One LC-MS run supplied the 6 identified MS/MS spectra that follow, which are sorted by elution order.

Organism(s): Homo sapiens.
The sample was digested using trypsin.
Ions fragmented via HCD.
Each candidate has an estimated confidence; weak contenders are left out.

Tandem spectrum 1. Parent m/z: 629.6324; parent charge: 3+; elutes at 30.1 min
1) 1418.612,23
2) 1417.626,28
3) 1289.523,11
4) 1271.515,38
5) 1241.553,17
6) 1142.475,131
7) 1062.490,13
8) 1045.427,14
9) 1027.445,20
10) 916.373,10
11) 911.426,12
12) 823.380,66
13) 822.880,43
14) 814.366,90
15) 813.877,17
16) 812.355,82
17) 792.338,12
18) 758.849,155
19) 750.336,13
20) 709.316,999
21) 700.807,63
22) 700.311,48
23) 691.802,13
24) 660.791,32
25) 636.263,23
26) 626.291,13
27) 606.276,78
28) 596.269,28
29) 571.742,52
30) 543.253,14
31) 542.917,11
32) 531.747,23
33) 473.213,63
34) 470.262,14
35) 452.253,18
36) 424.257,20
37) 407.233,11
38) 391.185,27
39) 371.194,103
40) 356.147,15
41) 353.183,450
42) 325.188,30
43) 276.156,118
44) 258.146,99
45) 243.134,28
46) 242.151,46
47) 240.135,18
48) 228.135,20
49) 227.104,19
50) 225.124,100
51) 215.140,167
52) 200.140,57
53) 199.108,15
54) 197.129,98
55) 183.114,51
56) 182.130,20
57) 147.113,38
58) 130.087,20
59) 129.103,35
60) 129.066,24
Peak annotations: 129.103 [y1-H2O]; 130.087 [y1-NH3]; 147.113 [y1]; 197.129 [VP internal]; 199.108 [PE-CO internal]; 200.140 [QV-CO internal]; 215.140 [a2]; 225.124 [b2-H2O]; 227.104 [PE internal]; 228.135 [QV internal]; 242.151 [LQ internal]; 243.134 [b2]; 258.146 [y2-H2O]; 276.156 [y2]; 325.188 [QVP internal]; 353.183 [b3-H2O]; 356.147 [PEE internal]; 371.194 [b3]; 391.185 [y3]; 452.253 [b4-H2O]; 470.262 [b4]; 531.747 [y9^2]; 596.269 [y10^2]; 606.276 [y5]; 626.291 [PEENR internal]; 660.791 [y11^2]; 700.311 [y12-H2O^2]; 700.807 [y12-NH3^2]; 709.316 [y12^2]; 750.336 [y13-NH3^2]; 758.849 [y13^2]; 792.338 [y7]; 813.877 [y14-H2O^2]; 814.366 [y14-NH3^2]; 822.880 [y14^2]; 823.380 [y14^2+i]; 1062.490 [y9]; 1417.626 [y12]
Assignment: ELQVPEENRADSQDEK
How sure: 99%
Calculated mass: 1885.8654 Da
Precursor error: +5.3 ppm
Explained intensity: 83%

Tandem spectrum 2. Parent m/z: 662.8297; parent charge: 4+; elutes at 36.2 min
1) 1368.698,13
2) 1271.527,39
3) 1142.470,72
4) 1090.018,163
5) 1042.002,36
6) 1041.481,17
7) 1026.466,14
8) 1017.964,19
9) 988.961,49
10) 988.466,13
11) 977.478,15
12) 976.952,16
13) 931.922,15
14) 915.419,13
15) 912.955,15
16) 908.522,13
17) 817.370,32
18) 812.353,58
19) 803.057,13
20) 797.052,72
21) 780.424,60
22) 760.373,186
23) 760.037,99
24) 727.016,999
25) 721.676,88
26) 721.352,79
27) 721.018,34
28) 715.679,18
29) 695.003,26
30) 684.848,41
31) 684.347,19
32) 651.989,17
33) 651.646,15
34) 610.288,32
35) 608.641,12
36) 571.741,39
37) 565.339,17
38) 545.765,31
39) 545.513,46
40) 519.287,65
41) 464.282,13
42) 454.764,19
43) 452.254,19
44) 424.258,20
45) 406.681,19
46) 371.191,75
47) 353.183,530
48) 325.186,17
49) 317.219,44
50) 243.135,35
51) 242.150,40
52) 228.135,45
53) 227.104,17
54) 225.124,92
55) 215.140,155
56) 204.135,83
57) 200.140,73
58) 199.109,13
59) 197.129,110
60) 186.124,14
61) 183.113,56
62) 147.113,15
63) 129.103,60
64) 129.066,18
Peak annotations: 129.103 [y1-H2O]; 147.113 [y1]; 186.124 [y2-H2O]; 197.129 [VP internal]; 199.109 [PE-CO internal]; 200.140 [QV-CO internal]; 204.135 [y2]; 215.140 [a2]; 225.124 [b2-H2O]; 227.104 [PE internal]; 228.135 [QV internal]; 242.150 [LQ internal]; 243.135 [b2]; 317.219 [y3]; 325.186 [QVP internal]; 353.183 [b3-H2O]; 371.191 [b3]; 452.254 [b4-H2O]; 454.764 [y8^2]; 464.282 [y4]; 519.287 [y9^2]; 565.339 [y5]; 608.641 [y16^3]; 651.646 [y17^3]; 684.347 [y12^2]; 727.016 [y19^3]; 760.037 [y20^3]; 760.373 [y20^3+i]; 780.424 [y7]; 908.522 [y8]; 1041.481 [y18^2]; 1090.018 [y19^2]
Assignment: ELQVPEENRADSQDEKSQTFLGK
How sure: 99%
Calculated mass: 2647.2726 Da
Precursor error: +6.5 ppm
Explained intensity: 75%

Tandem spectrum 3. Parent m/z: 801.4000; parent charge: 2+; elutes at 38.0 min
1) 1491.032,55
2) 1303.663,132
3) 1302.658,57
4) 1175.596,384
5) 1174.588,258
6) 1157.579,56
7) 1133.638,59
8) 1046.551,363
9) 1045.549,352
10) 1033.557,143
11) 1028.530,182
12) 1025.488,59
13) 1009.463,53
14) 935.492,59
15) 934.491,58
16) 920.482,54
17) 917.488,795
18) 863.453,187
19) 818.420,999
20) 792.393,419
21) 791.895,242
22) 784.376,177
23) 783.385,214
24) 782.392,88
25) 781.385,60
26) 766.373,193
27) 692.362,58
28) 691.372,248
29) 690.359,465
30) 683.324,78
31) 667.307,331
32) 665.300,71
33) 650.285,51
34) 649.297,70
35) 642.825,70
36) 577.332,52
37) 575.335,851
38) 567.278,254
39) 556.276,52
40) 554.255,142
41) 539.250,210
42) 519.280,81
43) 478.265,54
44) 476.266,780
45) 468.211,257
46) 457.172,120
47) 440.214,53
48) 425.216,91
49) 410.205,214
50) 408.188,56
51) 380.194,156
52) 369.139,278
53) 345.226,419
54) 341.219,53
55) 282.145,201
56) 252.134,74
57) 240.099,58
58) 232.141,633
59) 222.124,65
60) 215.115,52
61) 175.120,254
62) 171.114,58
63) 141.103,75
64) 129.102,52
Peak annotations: 171.114 [LG internal]; 175.120 [y1]; 215.115 [y2-NH3]; 232.141 [y2]; 345.226 [y3]; 476.266 [y4]; 575.335 [y5]; 642.825 [y11-H2O^2]; 690.359 [y6]; 818.420 [y7]; 917.488 [y8]; 1009.463 [b8-H2O]; 1028.530 [y9-NH3]; 1045.549 [y9]; 1046.551 [y9+i]; 1174.588 [y10]; 1302.658 [y11]
Assignment: [+43.0058]-QKQEQVQDVMLGR
How sure: 85%
Calculated mass: 1600.7991 Da
Precursor error: -8.5 ppm
Explained intensity: 52%

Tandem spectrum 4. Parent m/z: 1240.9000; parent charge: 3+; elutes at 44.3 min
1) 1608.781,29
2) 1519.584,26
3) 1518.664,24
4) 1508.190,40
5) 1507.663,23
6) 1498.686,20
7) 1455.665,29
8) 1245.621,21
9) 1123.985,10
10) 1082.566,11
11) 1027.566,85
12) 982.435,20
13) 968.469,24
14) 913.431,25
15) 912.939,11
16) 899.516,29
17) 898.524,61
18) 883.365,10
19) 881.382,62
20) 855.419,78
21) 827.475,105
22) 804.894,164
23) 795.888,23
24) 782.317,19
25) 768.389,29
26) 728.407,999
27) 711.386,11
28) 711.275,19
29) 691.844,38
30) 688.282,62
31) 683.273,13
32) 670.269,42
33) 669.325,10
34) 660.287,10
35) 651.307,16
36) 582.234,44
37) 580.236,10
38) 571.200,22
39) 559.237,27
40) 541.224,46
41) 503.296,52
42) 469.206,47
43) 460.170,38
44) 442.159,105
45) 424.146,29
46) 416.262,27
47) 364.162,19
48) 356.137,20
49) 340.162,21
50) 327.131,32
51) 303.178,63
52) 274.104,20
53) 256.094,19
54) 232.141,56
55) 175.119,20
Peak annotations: 175.119 [y1]; 232.141 [y2]; 256.094 [SAD-H2O internal]; 274.104 [SAD internal]; 303.178 [y3]; 340.162 [PNQ internal]; 364.162 [PEH internal]; 416.262 [y4]; 469.206 [EPNQ internal]; 503.296 [y5]; 582.234 [EHWE internal]; 669.325 [PNQESL internal]; 711.386 [y7-NH3]; 728.407 [y7]; 827.475 [y8]; 1027.566 [y10]
Assignment: [+42.0106]-EGSADVEPNQESLVAEAC[+57.0215]DTPEHWEAVPQSLAGR
How sure: 90%
Calculated mass: 3719.6646 Da
Precursor error: +3.7 ppm
Explained intensity: 55%

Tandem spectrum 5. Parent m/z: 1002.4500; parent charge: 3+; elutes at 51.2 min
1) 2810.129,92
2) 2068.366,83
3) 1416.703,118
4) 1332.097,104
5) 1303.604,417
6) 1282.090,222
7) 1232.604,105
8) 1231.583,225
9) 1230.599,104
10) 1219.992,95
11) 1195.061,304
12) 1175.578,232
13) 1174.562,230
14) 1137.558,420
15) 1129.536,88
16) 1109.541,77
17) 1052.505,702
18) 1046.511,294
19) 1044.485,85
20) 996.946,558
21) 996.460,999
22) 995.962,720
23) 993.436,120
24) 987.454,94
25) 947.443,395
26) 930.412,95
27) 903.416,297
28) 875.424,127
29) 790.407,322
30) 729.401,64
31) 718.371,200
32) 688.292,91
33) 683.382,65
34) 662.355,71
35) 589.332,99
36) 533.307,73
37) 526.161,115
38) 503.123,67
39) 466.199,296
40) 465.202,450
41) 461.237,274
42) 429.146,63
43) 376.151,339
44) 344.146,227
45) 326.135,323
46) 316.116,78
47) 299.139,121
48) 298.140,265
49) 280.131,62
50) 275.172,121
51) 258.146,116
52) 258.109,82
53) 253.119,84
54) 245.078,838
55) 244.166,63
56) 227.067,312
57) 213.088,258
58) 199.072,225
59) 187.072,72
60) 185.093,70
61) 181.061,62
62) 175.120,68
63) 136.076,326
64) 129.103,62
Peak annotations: 129.103 [y1-H2O]; 187.072 [AD internal]; 227.067 [DE-H2O internal]; 245.078 [DE internal]; 258.109 [EQ internal]; 258.146 [y2-NH3]; 275.172 [y2]; 316.116 [GEE internal]; 461.237 [y4]; 589.332 [y5]; 718.371 [y6]; 930.412 [y8-NH3]; 947.443 [y8]; 987.454 [y17-NH3^2]; 995.962 [y17^2]; 996.460 [precursor-H2O^3]; 1046.511 [y9]; 1052.505 [y18^2]; 1137.558 [y20^2]; 1174.562 [y10]; 1195.061 [y21^2]; 1230.599 [y22^2]; 1303.604 [y11]; 1416.703 [y12]
Assignment: [+42.0106]-EDVC[+57.0215]ADGLLGEEQMIEQVNDEKGEQK
How sure: 99%
Calculated mass: 3004.3278 Da
Precursor error: +0.1 ppm
Explained intensity: 52%

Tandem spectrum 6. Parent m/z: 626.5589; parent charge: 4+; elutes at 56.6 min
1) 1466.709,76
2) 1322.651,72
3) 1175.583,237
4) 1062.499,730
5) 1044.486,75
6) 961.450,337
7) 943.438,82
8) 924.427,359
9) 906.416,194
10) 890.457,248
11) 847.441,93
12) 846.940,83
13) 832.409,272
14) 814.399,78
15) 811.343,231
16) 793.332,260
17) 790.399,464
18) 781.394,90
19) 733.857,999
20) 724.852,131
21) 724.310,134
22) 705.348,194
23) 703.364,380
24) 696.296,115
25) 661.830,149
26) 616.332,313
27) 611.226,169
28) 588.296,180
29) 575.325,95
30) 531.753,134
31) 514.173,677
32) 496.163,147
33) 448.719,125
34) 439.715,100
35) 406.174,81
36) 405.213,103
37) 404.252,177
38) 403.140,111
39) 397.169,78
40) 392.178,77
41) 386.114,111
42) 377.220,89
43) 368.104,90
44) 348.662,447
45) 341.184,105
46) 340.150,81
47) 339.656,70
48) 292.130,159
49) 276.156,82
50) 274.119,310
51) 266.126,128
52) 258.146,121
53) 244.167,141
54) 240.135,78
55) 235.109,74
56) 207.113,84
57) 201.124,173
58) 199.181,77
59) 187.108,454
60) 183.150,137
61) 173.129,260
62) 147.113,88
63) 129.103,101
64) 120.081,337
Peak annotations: 120.081 [imm(F)]; 129.103 [y1-H2O]; 147.113 [y1]; 173.129 [IS-CO internal]; 201.124 [IS internal]; 207.113 [SF-CO internal]; 235.109 [SF internal]; 258.146 [y2-H2O]; 274.119 [GSF-H2O internal]; 276.156 [y2]; 292.130 [GSF internal]; 341.184 [PDK internal]; 397.169 [b7-H2O^2]; 404.252 [y3]; 405.213 [LGSF internal]; 406.174 [b7^2]; 496.163 [b4-H2O]; 514.173 [b4]; 531.753 [y9^2]; 588.296 [y10^2]; 611.226 [b5]; 616.332 [y5]; 661.830 [y11^2]; 703.364 [y6]; 705.348 [y12^2]; 724.310 [b6]; 724.852 [y13-H2O^2]; 733.857 [y13^2]; 781.394 [y14-H2O^2]; 790.399 [y14^2]; 793.332 [b7-H2O]; 811.343 [b7]; 814.399 [y7-H2O]; 832.409 [y7]; 846.940 [y15^2]; 847.441 [y15^2+i]; 890.457 [y16^2]; 906.416 [b8-H2O]; 924.427 [b8]; 943.438 [y8-H2O]; 961.450 [y8]; 1044.486 [y9-H2O]; 1062.499 [y9]; 1175.583 [y10]; 1322.651 [y11]; 1466.709 [y13]
Assignment: C[+57.0215]SHQ[+0.9840]PISLLGSFLTEESPDKEK
How sure: 99%
Calculated mass: 2502.1948 Da
Precursor error: +4.7 ppm
Explained intensity: 80%
From protein: Rho guanine nucleotide exchange factor 35 (ARHGEF35, A5YM69)
Protein positions: 458-479